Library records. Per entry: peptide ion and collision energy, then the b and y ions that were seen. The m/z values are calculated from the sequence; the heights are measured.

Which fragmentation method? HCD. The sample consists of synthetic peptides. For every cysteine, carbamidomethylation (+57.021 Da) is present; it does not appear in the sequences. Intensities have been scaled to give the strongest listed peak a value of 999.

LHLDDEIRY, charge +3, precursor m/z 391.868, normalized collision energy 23
182.0812/81 (y1)
226.1368/67 (y3^2)
240.1343/40 (b4^2)
251.1503/219 (b2)
297.6477/70 (b5^2)
338.1823/820 (y2)
348.1716/75 (y5^2)
362.1690/35 (b6^2)
364.2343/102 (b3)
451.2664/999 (y3)
479.2613/227 (b4)
496.7616/63 (b8^2)
530.7565/13 (y8^2)
580.3090/133 (y4)
594.2882/566 (b5)
695.3359/41 (y5)
723.3308/281 (b6)
810.3629/4 (y6)

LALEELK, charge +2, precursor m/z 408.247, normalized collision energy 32
147.1128/183 (y1)
185.1284/532 (b2)
260.1969/438 (y2)
298.2125/19 (b3)
316.1867/33 (y5^2)
389.2395/204 (y3)
427.2551/22 (b4)
518.2820/344 (y4)
556.2977/42 (b5)
631.3661/999 (y5)
702.4033/939 (y6)

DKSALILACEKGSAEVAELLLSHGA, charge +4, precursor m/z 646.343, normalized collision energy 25
147.0764/67 (y2)
244.1292/34 (b2)
284.1353/165 (y3)
299.1714/59 (y6^2)
355.7134/77 (y7^2)
371.1674/440 (y4)
371.2289/43 (b7^2)
406.7475/36 (b8^2)
484.2514/687 (y5)
515.2824/53 (b5)
525.2679/89 (b15^3)
558.2906/89 (b16^3)
581.9697/188 (b17^3)
597.3355/718 (y6)
624.9839/195 (b18^3)
628.3665/139 (b6)
662.6786/144 (b19^3)
710.4196/291 (y7)
741.4505/126 (b7)
787.3981/555 (b15^2)
812.4876/65 (b8)
836.9324/594 (b16^2)
839.4622/201 (y8)
872.4509/293 (b17^2)
910.4993/132 (y9)
936.9722/999 (b18^2)
993.5142/432 (b19^2)
1050.0563/91 (b20^2)

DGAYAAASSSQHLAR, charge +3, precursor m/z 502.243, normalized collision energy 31
173.0557/991 (b2)
175.1190/152 (y1)
244.0928/829 (b3)
246.1561/195 (y2)
356.1985/66 (y6^2)
359.2401/201 (y3)
399.7145/191 (y7^2)
407.1561/91 (b4)
443.2305/645 (y8^2)
478.1932/46 (b5)
478.7491/701 (y9^2)
496.2990/247 (y4)
514.2676/999 (y10^2)
549.7861/748 (y11^2)
624.3576/142 (y5)
631.3178/286 (y12^2)
666.8364/23 (y13^2)
711.3896/273 (y6)
798.4217/472 (y7)
885.4537/714 (y8)
956.4908/350 (y9)
1027.5280/177 (y10)
1098.5651/48 (y11)

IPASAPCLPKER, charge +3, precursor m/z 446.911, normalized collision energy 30
175.1190/67 (y1)
211.1441/46 (b2)
265.1583/97 (y4^2)
401.7156/14 (y6^2)
432.2565/30 (y3)
450.2420/999 (y7^2)
485.7606/190 (y8^2)
529.3093/510 (y4)
564.7952/420 (y10^2)
613.3215/161 (y11^2)
642.3933/94 (y5)
697.3338/34 (b7)
802.4240/73 (y6)
899.4767/421 (y7)
970.5139/50 (y8)
1057.5459/68 (y9)
1128.5830/26 (y10)

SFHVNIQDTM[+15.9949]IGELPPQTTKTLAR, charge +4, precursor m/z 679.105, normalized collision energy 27
175.1190/66 (y1)
235.1077/35 (b2)
372.1666/51 (b3)
471.2274/43 (b8^2)
471.2350/43 (b4)
508.2984/76 (y9^2)
521.7513/115 (b9^2)
556.8248/999 (y10^2)
557.9748/53 (y15^3)
585.2780/68 (b5)
595.2690/86 (b10^2)
613.3668/156 (y11^2)
651.8110/27 (b11^2)
677.8881/72 (y12^2)
698.3621/120 (b6)
706.3988/740 (y13^2)
762.9409/256 (y14^2)
823.4212/33 (b22^3)
826.4206/87 (b7)
898.4378/30 (b16^2)
941.4476/94 (b8)
962.4671/26 (b17^2)
1015.5895/86 (y9)
1042.4952/46 (b9)
1112.6422/119 (y10)
1189.5306/109 (b10)

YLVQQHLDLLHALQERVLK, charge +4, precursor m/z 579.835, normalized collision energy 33
147.1128/141 (y1)
260.1969/26 (y2)
277.1547/306 (b2)
443.2794/33 (y7^2)
478.7980/68 (y8^2)
515.3664/29 (y4)
547.3275/204 (y9^2)
562.3334/112 (y14^3)
603.8695/41 (y10^2)
644.4090/59 (y5)
647.7058/101 (y16^3)
660.4115/67 (y11^2)
680.7286/999 (y17^3)
680.8723/34 (b11^2)
717.9250/186 (y12^2)
718.4233/440 (y18^3)
772.4676/168 (y6)
774.4670/195 (y13^2)
842.9965/315 (y14^2)
885.5516/208 (y7)
907.0258/193 (y15^2)
956.5887/258 (y8)
971.0551/44 (y16^2)
1093.6477/63 (y9)
1206.7317/28 (y10)

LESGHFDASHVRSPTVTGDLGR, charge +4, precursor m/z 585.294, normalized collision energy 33
175.1190/118 (y1)
232.1404/96 (y2)
243.1339/335 (b2)
309.6639/90 (y6^2)
330.1660/23 (b3)
345.2245/796 (y3)
359.1981/23 (y7^2)
429.1931/51 (b8^2)
460.2514/203 (y4)
465.5881/52 (y13^3)
517.2729/690 (y5)
518.2778/166 (y15^3)
524.2463/79 (b5)
541.2385/93 (b10^2)
556.6202/17 (y16^3)
574.2849/38 (b16^3)
579.8149/107 (y11^2)
605.6430/49 (y17^3)
618.3206/915 (y6)
629.3491/239 (y12^2)
651.3293/492 (y18^3)
665.3170/53 (b19^3)
668.8233/44 (b12^2)
670.3364/172 (y19^3)
671.3148/67 (b6)
697.8786/179 (y13^2)
699.3471/999 (y20^3)
712.3393/56 (b13^2)
717.3890/147 (y7)
741.3946/195 (y14^2)
742.3613/444 (y21^3)
776.9131/324 (y15^2)
786.3417/92 (b7)
811.3895/386 (b15^2)
818.4366/41 (y8)
834.4266/482 (y16^2)
857.3788/54 (b8)
860.9237/110 (b16^2)
907.9608/562 (y17^2)
915.4894/62 (y9)
944.4108/50 (b9)
997.4717/30 (b19^2)
1002.5214/58 (y10)

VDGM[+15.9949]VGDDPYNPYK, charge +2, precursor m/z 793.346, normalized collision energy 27
147.1128/59 (y1)
215.1026/50 (b2)
272.1241/173 (b3)
310.1761/61 (y2)
407.2289/547 (y3)
419.1595/425 (b4)
518.2279/110 (b5)
521.2719/124 (y4)
584.2695/17 (y10^2)
657.7872/29 (y11^2)
686.2979/72 (y12^2)
690.2763/30 (b7)
743.8114/22 (y13^2)
781.3879/526 (y6)
805.3033/91 (b8)
896.4149/165 (y7)
1011.4418/152 (y8)
1065.4193/25 (b10)
1068.4633/999 (y9)
1167.5317/465 (y10)
1179.4623/66 (b11)
1371.5885/53 (y12)
1486.6155/38 (y13)

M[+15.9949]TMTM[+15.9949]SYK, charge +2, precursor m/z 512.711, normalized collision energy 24
147.1128/176 (y1)
249.0903/590 (b2)
310.1761/67 (y2)
323.1493/24 (y5^2)
380.1308/139 (b3)
388.6695/47 (y6^2)
397.2082/146 (y3)
439.1933/26 (y7^2)
481.1785/32 (b4)
544.2436/196 (y4)
628.2139/19 (b5)
645.2913/751 (y5)
715.2460/21 (b6)
776.3317/999 (y6)
877.3794/300 (y7)
878.3093/13 (b7)

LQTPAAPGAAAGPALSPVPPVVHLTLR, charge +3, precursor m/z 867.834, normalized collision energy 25
175.1190/246 (y1)
242.1499/870 (b2)
343.1976/572 (b3)
440.2504/704 (b4)
467.7953/639 (y8^2)
516.3217/808 (y9^2)
565.8558/351 (y10^2)
582.3246/265 (b6)
614.3823/139 (y11^2)
679.3774/999 (b7)
736.3988/180 (b8)
749.9589/188 (y14^2)
934.5833/520 (y8)
962.0624/463 (y20^2)
1010.5887/602 (y21^2)
1031.6360/434 (y9)
1081.6259/476 (y23^2)
1103.5844/416 (b13)
1130.1522/370 (y24^2)
1180.6760/180 (y25^2)
1227.7572/299 (y11)

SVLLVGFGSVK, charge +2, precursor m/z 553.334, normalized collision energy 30
147.1128/81 (y1)
187.1077/612 (b2)
246.1812/30 (y2)
300.1918/634 (b3)
333.2133/43 (y3)
347.2001/28 (y7^2)
390.2347/81 (y4)
413.2758/189 (b4)
537.3031/96 (y5)
594.3246/797 (y6)
693.3930/999 (y7)
806.4771/612 (y8)
919.5612/612 (y9)